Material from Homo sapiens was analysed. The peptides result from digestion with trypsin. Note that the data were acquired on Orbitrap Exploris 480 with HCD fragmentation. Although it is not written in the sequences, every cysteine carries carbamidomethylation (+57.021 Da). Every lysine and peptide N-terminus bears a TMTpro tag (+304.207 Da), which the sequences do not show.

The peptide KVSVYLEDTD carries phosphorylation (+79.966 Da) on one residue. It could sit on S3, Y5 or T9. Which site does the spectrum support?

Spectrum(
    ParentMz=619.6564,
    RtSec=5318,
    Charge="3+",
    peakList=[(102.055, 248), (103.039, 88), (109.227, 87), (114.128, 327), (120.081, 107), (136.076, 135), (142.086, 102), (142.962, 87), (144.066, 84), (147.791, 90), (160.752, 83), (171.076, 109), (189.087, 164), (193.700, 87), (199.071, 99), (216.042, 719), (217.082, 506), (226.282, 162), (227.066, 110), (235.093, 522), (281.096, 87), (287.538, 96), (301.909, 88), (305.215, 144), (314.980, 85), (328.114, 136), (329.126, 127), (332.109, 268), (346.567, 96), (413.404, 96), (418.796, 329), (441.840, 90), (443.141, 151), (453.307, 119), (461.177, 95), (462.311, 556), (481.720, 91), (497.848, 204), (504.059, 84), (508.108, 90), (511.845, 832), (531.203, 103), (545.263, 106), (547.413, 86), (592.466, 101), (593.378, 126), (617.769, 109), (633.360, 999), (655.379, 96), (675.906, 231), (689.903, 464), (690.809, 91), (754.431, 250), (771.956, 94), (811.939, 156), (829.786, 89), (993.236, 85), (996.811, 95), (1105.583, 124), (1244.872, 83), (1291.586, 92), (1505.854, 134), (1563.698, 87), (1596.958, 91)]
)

The site is Y5, that is, KVSVY[+79.9663]LEDTD. Modification at Y5 explains b(3)++ at 462.311 and b(4)++ at 511.845; modification at S3 does not. On the basis of y(2) at 235.093, b(5)++ at 633.360 and b(6)++ at 689.903, the site that fits is Y5, not T9.

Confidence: firm, 99%
Ion assignments: 102.055 (Imm-E) | 136.076 (Imm-Y) | 216.042 (Imm-Y(ph)) | 217.082 (y(2)-H2O) | 235.093 (y(2)) | 305.215 (cleaved tag) | 332.109 (y(3)-H2O) | 418.796 (b(2)++) | 453.307 (b(3)-H2O++) | 462.311 (b(3)++) | 511.845 (b(4)++) | 633.360 (b(5)++) | 689.903 (b(6)++) | 754.431 (b(7)++) | 811.939 (b(8)++)